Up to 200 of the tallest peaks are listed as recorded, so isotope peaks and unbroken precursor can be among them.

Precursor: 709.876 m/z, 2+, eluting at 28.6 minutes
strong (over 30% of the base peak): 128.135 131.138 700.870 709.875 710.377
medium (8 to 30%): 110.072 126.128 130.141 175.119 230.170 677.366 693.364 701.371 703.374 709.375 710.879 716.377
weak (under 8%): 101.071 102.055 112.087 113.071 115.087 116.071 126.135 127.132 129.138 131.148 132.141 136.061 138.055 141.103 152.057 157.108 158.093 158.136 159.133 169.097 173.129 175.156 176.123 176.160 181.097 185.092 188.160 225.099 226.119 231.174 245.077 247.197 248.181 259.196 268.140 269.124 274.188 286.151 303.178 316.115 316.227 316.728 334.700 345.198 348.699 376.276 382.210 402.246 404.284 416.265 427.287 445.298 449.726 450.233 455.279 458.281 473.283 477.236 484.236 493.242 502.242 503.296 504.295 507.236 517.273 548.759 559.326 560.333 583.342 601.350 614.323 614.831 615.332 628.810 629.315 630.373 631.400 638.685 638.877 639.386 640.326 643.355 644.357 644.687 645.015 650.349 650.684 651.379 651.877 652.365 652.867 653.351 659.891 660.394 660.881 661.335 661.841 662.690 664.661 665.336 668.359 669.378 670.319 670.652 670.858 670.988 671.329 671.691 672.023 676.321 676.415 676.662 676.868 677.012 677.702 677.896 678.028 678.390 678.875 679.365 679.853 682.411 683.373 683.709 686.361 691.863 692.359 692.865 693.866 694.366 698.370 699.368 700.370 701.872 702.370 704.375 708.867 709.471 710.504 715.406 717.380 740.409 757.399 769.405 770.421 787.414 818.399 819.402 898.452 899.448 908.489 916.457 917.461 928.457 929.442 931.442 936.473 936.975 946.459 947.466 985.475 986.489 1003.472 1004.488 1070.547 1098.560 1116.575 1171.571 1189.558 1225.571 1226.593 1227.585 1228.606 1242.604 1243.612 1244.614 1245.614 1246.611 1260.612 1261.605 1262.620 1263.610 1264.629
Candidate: [TMT6plex]-AEQTQESIQR 0.90
Calculated monoisotopic mass: 1417.7364 Da
Share of listed intensity explained: 58%
Protein: Isoform 2 of Putative monooxygenase p33MONOX (P33monox, Q9DBN4-2)
Position in protein: 41-50
Taxon: Mus musculus
Stretches of unproven order: A1-Q5
Identified fragments: 175.119 is y1, 303.178 is y2, 416.265 is y3, 503.296 is y4, 787.414 is b5, 916.457 is b6, 1116.575 is b8, 1244.614 is b9, 157.108 is y1-H2O, 158.093 is y1-NH3, 286.151 is y2-NH3, 614.323 is y5-H2O, 769.405 is b5-H2O, 898.452 is b6-H2O, 985.475 is b7-H2O, 1098.560 is b8-H2O, 1227.585 is b9-NH3, 700.870 is p-H2O^2, 709.875 is p^2, 101.071 is imm Q, 102.055 is imm E, 112.087 is imm R-NH3, 230.170 is intact tag, 126.128 is reporter ion, 126.135 is reporter ion, 127.132 is reporter ion, 128.135 is reporter ion, 129.138 is reporter ion, 130.141 is reporter ion, 131.138 is reporter ion, 131.148 is reporter ion, 132.141 is reporter ion M+1, 176.123 is y1 M+1, 231.174 is intact tag M+1, 504.295 is y4 M+1, 701.371 is p-H2O^2 M+1, 701.872 is p-H2O^2 M+2, 702.370 is p-H2O^2 M+3, 710.377 is p^2 M+1, 710.879 is p^2 M+2, 899.448 is b6-H2O M+1, 917.461 is b6 M+1, 1245.614 is b9 M+1, 1246.611 is b9 M+2

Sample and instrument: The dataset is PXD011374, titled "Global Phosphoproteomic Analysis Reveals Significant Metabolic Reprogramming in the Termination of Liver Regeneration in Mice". Source species: Mus musculus. The sample: material: liver; extract: phosphopeptides (IMAC enrichment). Proteins were subjected to digestion with trypsin. MS instrument: Q Exactive Plus | fragmentation: HCD.